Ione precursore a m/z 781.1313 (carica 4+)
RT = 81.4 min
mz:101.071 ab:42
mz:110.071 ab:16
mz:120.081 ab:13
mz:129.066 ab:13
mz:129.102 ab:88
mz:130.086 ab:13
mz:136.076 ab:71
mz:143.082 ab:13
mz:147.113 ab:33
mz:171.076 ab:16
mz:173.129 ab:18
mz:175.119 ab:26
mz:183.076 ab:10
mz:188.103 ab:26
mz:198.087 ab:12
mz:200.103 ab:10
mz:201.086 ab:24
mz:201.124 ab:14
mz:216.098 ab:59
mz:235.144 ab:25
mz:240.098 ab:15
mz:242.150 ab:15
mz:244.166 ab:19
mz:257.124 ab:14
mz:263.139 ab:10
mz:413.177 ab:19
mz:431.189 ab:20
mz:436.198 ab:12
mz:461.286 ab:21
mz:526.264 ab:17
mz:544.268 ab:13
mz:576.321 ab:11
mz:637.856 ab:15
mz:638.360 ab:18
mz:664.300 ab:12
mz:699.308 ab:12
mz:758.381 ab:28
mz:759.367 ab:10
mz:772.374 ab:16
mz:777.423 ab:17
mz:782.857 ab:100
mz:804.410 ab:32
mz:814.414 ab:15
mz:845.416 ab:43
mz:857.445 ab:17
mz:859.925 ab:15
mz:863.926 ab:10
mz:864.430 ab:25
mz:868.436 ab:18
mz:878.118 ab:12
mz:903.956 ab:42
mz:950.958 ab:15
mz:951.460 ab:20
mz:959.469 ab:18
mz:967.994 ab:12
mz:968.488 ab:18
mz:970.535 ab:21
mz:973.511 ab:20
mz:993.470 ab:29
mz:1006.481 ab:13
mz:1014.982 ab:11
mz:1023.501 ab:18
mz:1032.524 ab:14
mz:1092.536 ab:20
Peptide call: NTNTINNGTQQQAQSMTTTIKPGDDWKK isolated at M+1 (more likely than not); NTNTINN[+0.9840]GTQQQAQSMTTTIKPGDDWKK (less likely)
Measured neutral mass: 3120.496 Da (M+1 peak)
Labelled peaks, taking the likeliest candidate:
m/z 147.113: y1
m/z 461.286: y3
m/z 845.416: y7
m/z 973.511: y8
m/z 804.410: y14 2+
m/z 868.436: y15 2+
m/z 903.956: y16 2+
m/z 967.994: y17 2+
m/z 216.098: b2
m/z 431.189: b4
m/z 544.268: b5
m/z 129.102: y1-H2O
m/z 130.086: y1-NH3
m/z 859.925: y15-NH3 2+
m/z 959.469: y17-NH3 2+
m/z 1023.501: y18-NH3 2+
m/z 198.087: b2-H2O
m/z 413.177: b4-H2O
m/z 526.264: b5-H2O
m/z 188.103: a2
m/z 699.308: internal-PGDDWK
m/z 101.071: imm. Q
m/z 968.488: y17 2+ iso1

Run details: Sample source (organism): Homo sapiens. The sample: strain: primary erythroid progenitor (CFU-E) cells; material: whole cell lysate; clinical group: healthy donor; treatment: unstimulated, growth factor deprived; method: label-free LC-MS/MS, Q Exactive. The proteins had been digested by trypsin. Precursor fragmentation: HCD.